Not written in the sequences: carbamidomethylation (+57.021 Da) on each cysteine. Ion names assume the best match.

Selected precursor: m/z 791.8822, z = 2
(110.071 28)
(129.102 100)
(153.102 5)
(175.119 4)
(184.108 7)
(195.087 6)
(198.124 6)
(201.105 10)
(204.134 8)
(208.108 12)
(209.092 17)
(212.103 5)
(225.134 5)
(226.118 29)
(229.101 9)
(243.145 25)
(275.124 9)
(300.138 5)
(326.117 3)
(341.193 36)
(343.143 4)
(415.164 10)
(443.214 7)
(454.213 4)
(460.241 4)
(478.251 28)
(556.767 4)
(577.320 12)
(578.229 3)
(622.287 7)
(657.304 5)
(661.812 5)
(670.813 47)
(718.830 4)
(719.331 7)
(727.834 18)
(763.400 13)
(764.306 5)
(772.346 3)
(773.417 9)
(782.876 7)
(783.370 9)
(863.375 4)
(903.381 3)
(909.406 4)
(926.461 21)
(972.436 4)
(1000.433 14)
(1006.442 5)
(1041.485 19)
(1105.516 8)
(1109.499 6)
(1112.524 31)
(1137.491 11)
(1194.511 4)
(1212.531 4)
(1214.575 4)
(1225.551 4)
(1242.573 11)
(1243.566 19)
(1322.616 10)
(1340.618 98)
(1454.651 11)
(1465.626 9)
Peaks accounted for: 204.134 y2, 341.193 y3, 478.251 y4, 577.320 y5, 763.400 y6, 926.461 y7, 1041.485 y8, 1112.524 y9, 556.767 y9²⁺, 1243.566 y10, 622.287 y10²⁺, 1340.618 y11, 670.813 y11²⁺, 1454.651 y12, 727.834 y12²⁺, 243.145 b2, 657.304 b6, 1006.442 b8, 1105.516 b9, 1242.573 b10, 718.830 b12²⁺, 129.102 y1-H2O, 460.241 y4-H2O, 1322.616 y11-H2O, 661.812 y11-H2O²⁺, 225.134 b2-H2O, 226.118 b2-NH3, 454.213 b4-NH3, 1225.551 b10-NH3, 1214.575 a10, 782.876 precursor-H2O²⁺, 783.370 precursor-NH3²⁺, 184.108 int(NP-CO), 195.087 int(HG), 201.105 int(PM-CO), 212.103 int(NP), 229.101 int(PM), 275.124 int(HH), 300.138 int(PMA), 343.143 int(NPM), 415.164 int(PMAD), 578.229 int(PMADY), 764.306 int(PMADYW), 110.071 imm(H), 719.331 b12²⁺ 13C
Ranked matches: {"KNPMADYWVHHGK": "secure, 99%"}
Modified residues: none | Formula: C72H103N21O18S | Intensity explained: 85% | Backbone bonds with an ion: 12 of 12

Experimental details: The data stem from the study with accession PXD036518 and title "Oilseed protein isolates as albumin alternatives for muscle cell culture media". Sample details: organism: Brassica napus; material: rapeseed protein isolate; extract: alkaline extraction, acid precipitation, soluble at pH 7.2, ultrafiltration 3 kDa. The sample was digested using trypsin. Setup: Orbitrap Exploris 480, HCD.